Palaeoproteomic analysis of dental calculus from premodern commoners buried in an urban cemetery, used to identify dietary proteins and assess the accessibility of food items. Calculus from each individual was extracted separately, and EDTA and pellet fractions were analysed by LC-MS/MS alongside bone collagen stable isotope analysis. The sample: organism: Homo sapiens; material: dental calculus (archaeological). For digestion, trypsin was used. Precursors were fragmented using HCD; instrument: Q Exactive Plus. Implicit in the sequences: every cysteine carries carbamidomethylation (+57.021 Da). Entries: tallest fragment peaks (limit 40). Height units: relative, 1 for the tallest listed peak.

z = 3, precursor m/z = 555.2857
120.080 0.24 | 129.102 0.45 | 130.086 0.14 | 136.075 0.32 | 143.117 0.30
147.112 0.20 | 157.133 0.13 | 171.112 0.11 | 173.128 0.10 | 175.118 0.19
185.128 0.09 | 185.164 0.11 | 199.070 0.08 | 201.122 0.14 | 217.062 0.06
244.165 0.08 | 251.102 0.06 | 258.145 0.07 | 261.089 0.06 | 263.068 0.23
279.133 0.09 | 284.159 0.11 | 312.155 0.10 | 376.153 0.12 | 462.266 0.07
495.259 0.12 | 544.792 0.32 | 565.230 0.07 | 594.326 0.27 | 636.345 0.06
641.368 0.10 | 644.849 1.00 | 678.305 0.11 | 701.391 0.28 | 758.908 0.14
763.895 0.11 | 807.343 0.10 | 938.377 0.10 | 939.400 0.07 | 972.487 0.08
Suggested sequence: M(ox)DITVVGRNAEISSR 99%
Mods: oxidation on M1 | Formula: C67H118N22O25S | Calculated mass: 1662.8359 Da | Precursor mass error: -0.4 ppm | Bonds covered: 8 of 14 | Order not shown by the fragments: G7-E11, I12-S14
Ions assigned:
* 175.118 = y1
* 462.266 = y4
* 495.259 = y9 2+
* 544.792 = y10 2+
* 594.326 = y11 2+
* 644.849 = y12 2+
* 701.391 = y13 2+
* 758.908 = y14 2+
* 263.068 = b2
* 376.153 = b3
* 972.487 = y9-NH3
* 199.070 = b2-CH4SO
* 312.155 = b3-CH4SO
* 173.128 = internal-TV-CO
* 201.122 = internal-TV